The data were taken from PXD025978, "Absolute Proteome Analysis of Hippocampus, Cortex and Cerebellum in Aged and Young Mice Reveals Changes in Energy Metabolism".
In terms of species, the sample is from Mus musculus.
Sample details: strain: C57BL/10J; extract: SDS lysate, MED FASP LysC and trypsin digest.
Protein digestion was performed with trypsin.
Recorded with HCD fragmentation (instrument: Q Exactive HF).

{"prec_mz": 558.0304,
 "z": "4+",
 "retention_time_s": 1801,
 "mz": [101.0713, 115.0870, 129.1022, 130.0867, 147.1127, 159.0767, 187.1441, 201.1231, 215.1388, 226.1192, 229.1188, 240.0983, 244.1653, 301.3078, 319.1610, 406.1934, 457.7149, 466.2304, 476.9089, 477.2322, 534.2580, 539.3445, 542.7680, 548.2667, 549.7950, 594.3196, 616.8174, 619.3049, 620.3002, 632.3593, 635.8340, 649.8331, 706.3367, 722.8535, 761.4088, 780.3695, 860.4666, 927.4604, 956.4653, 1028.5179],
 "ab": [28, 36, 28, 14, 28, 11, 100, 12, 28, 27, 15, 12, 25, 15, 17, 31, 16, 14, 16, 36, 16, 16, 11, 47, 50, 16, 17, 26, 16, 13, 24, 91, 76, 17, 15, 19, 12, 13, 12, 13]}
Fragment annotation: {"y1": 147.1127, "y3": 319.1610, "y4": 406.1934, "y5": 477.2322, "y6": 548.2667, "y7": 619.3049, "y8": 706.3367, "y10 2+": 466.2304, "b2": 215.1388, "b12 2+": 649.8331, "y1-H2O": 129.1022, "y1-NH3": 130.0867, "y10-NH3 2+": 457.7149, "a2": 187.1441, "AS internal": 159.0767, "QP internal": 226.1192, "immonium Q": 101.0713}
Proposed sequence: TLQFTAHRASGQPQSAAASGDK - 90%
Modifications: none
Molecular formula: C93H149N31O33
Theoretical neutral mass: 2228.0934 Da
Error: -0.4 ppm
Intensity explained: 60%
Bond coverage: 9 of 21
Protein's organism: Mus musculus